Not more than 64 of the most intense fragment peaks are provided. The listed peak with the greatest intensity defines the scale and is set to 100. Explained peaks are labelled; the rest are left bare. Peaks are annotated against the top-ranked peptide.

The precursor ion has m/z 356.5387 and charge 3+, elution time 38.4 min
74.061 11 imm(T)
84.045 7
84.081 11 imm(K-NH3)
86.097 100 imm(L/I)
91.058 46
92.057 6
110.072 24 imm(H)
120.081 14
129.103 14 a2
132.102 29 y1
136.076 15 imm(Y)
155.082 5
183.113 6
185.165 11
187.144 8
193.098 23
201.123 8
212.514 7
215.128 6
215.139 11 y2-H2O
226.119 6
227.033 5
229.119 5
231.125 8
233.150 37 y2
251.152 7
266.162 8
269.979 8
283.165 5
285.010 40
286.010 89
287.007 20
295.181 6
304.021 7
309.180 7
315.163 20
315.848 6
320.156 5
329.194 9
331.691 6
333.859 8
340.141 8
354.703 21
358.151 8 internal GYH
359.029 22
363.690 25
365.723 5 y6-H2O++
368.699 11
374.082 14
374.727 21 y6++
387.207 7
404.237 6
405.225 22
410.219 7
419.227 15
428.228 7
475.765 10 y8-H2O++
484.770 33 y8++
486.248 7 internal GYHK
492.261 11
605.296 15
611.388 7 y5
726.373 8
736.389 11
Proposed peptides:
* VGYHKHITL - 0.99
Modifications: none
Share of listed intensity explained: 35%
Bonds covered: 5 of 8
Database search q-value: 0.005
Observed mass: 1066.594 Da
Residues whose order the peaks leave open: G2-Y3, K5-I7

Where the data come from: Organism(s): Homo sapiens. Experimental condition: strain: HAP1; material: cultured cells; extract: HLA class I immunopeptides (W6/32 immunoprecipitation). Which protease was used? None; the peptides were measured undigested. The instrument was Q Exactive HF, and the fragmentation method was HCD.